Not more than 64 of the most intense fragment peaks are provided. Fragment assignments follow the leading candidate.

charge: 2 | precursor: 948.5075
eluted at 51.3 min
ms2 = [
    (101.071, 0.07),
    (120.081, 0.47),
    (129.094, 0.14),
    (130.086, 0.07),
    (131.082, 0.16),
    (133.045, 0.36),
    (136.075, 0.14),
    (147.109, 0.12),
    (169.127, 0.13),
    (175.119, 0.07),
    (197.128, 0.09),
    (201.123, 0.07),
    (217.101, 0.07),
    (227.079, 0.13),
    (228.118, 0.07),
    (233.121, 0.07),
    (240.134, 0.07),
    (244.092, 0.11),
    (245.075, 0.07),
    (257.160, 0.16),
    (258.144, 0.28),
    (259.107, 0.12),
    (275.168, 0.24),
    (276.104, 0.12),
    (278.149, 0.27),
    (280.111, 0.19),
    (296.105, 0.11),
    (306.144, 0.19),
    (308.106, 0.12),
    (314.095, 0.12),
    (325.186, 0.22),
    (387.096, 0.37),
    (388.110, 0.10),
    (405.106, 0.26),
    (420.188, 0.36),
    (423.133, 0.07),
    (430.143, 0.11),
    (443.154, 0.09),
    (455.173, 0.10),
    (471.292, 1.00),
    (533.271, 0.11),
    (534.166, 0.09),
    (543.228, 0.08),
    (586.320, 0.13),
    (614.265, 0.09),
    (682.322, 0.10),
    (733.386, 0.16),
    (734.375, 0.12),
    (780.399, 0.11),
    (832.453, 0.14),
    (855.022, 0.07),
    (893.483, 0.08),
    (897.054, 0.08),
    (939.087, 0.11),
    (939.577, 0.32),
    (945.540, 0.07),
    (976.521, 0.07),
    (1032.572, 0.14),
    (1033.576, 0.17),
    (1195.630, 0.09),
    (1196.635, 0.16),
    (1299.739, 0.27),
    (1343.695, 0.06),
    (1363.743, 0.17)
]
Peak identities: y1 = 175.119, y8 = 780.399, y9 = 893.483, y13 = 1363.743, b2 = 306.144, b3 = 420.188, b4 = 533.271, y10-64 = 976.521, y13-64 = 1299.739, a1 = 131.082, a2 = 278.149, internal NLP = 325.186, immonium F = 120.081, immonium Y = 136.075
Top hit: [Carbamidomethyl]-TFNLPLLM[Oxidation]LGGGGYTIR (40%)

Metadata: Organism(s): Homo sapiens. The study maps the protein interaction partners of the poorly characterised human protein C3orf33. U2OS cells stably expressing C3orf33 with an N-terminal or C-terminal 3xFlag tag were used for anti-Flag affinity purification followed by mass spectrometry. The sample: strain: U2OS; material: cells; genotype: stable expression of 3xFlag-tagged C3orf33; treatment: anti-Flag affinity purification; medium: DMEM high glucose with 10% FBS; extract: anti-Flag bead eluate (3xFlag peptide competition). Protease for the digest: trypsin. The measurements were made on Q Exactive.